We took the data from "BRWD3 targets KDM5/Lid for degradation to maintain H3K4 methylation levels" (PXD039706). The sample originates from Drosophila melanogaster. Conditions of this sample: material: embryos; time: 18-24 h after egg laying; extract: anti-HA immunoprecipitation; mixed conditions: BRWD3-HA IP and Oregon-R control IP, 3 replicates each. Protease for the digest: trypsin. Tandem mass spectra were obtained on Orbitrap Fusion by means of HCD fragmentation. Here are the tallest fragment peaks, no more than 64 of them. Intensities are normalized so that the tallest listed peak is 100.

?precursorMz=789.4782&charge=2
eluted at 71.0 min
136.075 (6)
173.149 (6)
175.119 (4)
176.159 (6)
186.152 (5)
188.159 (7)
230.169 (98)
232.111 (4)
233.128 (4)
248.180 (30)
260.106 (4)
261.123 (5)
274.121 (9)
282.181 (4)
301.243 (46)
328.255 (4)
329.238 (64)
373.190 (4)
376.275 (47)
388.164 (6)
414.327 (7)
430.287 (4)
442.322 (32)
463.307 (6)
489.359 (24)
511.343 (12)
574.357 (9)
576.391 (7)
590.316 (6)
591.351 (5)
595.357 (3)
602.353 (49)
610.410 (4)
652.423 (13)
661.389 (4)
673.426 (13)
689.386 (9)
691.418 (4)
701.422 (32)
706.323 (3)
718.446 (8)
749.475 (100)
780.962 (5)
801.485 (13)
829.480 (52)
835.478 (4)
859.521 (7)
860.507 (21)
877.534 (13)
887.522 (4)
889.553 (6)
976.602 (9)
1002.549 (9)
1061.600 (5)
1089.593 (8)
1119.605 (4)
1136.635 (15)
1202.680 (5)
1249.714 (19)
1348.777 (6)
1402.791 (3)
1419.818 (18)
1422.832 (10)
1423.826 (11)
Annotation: 136.075 is Imm-Y; 230.169 is whole tag; 232.111 is int. C(cam)V-CO; 233.128 is int. PY-CO; 260.106 is int. C(cam)V; 261.123 is int. PY; 274.121 is int. IC(cam); 301.243 is a1; 329.238 is b1; 373.190 is int. IC(cam)V; 376.275 is y1; 388.164 is int. C(cam)VQ; 414.327 is a2; 442.322 is b2; 489.359 is y2; 574.357 is a3; 602.353 is b3; 652.423 is y3; 673.426 is a4; 701.422 is b4; 749.475 is y4; 780.962 is prec-NH3++; 801.485 is a5; 829.480 is b5; 860.507 is y5-NH3; 877.534 is y5; 976.602 is y6; 1061.600 is a7; 1089.593 is b7; 1119.605 is y7-NH3; 1136.635 is y7; 1202.680 is b8; 1249.714 is y8
Call: (tmt)-VIC(cam)VQPYLK(tmt)
Match probability: 99%
PTMs: a TMT 6/10/11-plex tag on the N-terminus, carbamidomethylation on C3 and a TMT 6/10/11-plex tag on K9
Elemental formula: C68[13C]8H126N14[15N]2O17S
Monoisotopic mass: 1576.9417 Da
Mass error: +0.1 ppm
Share of listed intensity explained: 77%
Bond coverage: 8 of 8
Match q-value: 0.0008
Protein match: Protein mesh (mesh, Q0KHY3)
Species: Drosophila melanogaster